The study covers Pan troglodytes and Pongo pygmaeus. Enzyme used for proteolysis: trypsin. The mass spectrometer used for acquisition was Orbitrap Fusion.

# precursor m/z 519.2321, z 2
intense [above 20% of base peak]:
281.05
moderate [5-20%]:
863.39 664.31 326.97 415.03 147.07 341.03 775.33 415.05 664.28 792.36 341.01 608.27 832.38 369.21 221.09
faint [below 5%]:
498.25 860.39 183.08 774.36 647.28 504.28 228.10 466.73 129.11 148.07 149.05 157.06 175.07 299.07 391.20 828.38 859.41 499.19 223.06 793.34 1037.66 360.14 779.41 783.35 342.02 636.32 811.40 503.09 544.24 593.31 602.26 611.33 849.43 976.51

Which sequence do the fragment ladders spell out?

With a charge of 2+, the precursor at m/z 519.2321 amounts to 1036.450 Da as a neutral molecule.

Start at 19.018 (water plus a proton) and follow the y series from the C-terminus:
y(n) 504.28: +485.26 = a stretch of undetermined residues
y(n) 664.31: +160.03 = C(+57.02)
y(n) 792.36: +128.05 = Q
y(n) 863.39: +71.03 = A
How far from the last y ion to MH+? 174.07 = a mass that would fit S + S

With a proton (1.007) as the starting point, the b ladder from the N-terminus reads:
b2 175.07: +174.06 = a mass that would fit S + S
b(n) 647.28: +472.21 = a stretch of undetermined residues
Last b ion to MH+ minus water: 372.17 = a mass that would fit W + W

From b 647.28, y 504.28 and the neutral mass: 113.10 = L/I

What the steps support is {174.06}AQC(cam)L{372.17}; they leave the rest open. L = Leu or Ile.

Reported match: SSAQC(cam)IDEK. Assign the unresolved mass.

- SS: calculated 174.064, observed 174.06
- DEK: calculated 372.164, observed 372.17
Peptide mass: 1036.450 Da (calculated).

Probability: 0.99
Labelled peaks: {"y4": 504.28, "y5": 664.31, "y6": 792.36, "y7": 863.39, "b2": 175.07, "b6": 647.28, "y6-H2O": 774.36, "y6-NH3": 775.33, "b2-H2O": 157.06, "b3-H2O": 228.10, "internal AQC(cam)": 360.14}